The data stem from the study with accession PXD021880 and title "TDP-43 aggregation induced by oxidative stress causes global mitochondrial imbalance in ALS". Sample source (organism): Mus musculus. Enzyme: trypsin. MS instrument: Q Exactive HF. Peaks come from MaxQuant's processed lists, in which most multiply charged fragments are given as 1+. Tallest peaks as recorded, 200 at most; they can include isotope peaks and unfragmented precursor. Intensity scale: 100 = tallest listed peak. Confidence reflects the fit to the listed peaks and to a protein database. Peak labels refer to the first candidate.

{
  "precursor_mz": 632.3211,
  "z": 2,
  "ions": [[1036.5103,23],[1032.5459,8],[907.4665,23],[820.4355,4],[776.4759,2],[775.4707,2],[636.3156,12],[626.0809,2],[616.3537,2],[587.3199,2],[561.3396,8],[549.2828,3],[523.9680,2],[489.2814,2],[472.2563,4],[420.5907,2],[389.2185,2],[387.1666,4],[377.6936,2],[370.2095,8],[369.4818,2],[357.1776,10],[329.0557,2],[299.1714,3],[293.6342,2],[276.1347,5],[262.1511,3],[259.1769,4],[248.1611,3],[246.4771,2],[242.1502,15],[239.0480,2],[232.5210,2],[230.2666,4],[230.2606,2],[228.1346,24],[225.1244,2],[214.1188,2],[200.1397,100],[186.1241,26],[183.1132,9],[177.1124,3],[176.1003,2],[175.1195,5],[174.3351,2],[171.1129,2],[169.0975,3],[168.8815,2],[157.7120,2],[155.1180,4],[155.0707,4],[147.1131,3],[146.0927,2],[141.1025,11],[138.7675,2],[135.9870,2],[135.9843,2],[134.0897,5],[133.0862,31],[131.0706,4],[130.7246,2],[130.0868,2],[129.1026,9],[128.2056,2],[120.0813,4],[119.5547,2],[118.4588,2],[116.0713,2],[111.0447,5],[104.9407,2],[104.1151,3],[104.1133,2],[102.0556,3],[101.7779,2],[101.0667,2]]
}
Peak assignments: 175.1195 y1+ | 262.1511 y2+ | 549.2828 y4+ | 636.3156 y5+ | 820.4355 y7+ | 907.4665 y8+ | 1036.5103 y9+ | 228.1346 b2+ | 357.1776 b3+ | 200.1397 a2+ | 102.0556 imm E
Call: NIESALSC[+71.0371]LSR
How sure: favoured, 75%
Observed mass: 1262.628 Da